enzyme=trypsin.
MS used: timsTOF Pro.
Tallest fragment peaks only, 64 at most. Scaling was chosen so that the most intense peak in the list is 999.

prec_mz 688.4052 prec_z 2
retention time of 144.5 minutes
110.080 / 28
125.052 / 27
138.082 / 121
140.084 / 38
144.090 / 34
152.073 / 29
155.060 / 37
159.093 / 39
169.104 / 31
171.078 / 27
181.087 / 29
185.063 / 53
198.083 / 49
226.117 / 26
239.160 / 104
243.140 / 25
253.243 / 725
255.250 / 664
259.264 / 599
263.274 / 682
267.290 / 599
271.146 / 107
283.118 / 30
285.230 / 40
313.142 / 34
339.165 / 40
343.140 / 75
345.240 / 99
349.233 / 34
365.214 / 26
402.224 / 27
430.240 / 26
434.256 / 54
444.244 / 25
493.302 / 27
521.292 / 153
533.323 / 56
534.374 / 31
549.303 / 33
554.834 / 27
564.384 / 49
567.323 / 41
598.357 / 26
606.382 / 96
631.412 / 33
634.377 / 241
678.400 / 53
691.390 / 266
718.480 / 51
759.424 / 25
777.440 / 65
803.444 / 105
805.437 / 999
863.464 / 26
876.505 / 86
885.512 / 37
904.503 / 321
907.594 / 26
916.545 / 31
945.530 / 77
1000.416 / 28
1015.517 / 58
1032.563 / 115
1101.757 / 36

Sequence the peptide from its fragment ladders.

With m/z 688.4052 and charge 2+, the precursor has a neutral mass of 1374.796 Da.

From the N-terminus, the b series, with one proton (1.007) as its origin:
b1 434.256: +433.249 = E with the terminal +304.21
b2 521.292: +87.036 = S
b3 634.377: +113.085 = L/I
b4 691.390: +57.013 = G
b5 805.437: +114.047 = N
b6 904.503: +99.066 = V
b7 1032.563: +128.060 = Q
Last b ion to whole peptide (MH+, less water): 325.23 = an open gap

That gives [+304.2071]-ESLGNVQ[325.23 Da]; these steps do not settle the rest. Leu and Ile weigh the same, so both are written L.

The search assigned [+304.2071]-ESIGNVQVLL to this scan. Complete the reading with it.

- VLL: calculated 325.237, observed 325.23
Calculated mass 1374.804 Da; observed 1374.796 Da.

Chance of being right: 95%
Annotated peaks:
434.256 b1
521.292 b2
634.377 b3
691.390 b4
805.437 b5
904.503 b6
1032.563 b7
606.382 a3
777.440 a5
876.505 a6